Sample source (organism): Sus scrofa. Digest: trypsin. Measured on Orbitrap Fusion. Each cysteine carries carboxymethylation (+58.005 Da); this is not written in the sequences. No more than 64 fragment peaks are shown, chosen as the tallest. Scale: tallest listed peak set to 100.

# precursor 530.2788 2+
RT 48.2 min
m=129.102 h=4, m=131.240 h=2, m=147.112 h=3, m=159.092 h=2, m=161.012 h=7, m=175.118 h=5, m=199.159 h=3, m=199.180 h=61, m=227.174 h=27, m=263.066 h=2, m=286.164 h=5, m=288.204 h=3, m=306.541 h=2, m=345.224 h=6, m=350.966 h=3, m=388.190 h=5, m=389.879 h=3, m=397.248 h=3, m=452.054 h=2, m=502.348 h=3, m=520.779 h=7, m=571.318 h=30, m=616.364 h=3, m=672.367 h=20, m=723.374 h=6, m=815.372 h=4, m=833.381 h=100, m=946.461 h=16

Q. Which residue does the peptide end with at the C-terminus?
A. R, that is, arginine.

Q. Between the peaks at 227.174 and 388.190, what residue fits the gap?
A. A residue mass of 161.015, that of cysteine (C) with carboxymethylation, matches the observed gap of 161.016.

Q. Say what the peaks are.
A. 833.381 y7 | 199.180 a2 | 571.318 y5 | 227.174 b2 | 672.367 y6 | 946.461 y8 | 345.224 y3 | 175.118 y1 | 388.190 b3 | 286.164 y5++ | 815.372 y7-H2O | 288.204 y2

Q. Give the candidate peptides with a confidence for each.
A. ILCTPEGIR
Probability: 0.99
Lower-ranked matches: none

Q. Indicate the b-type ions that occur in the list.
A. b2 and b3.

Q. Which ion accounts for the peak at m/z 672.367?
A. The peak at m/z 672.367 is y6: the last 6 residues (TPEGIR), charge 1+.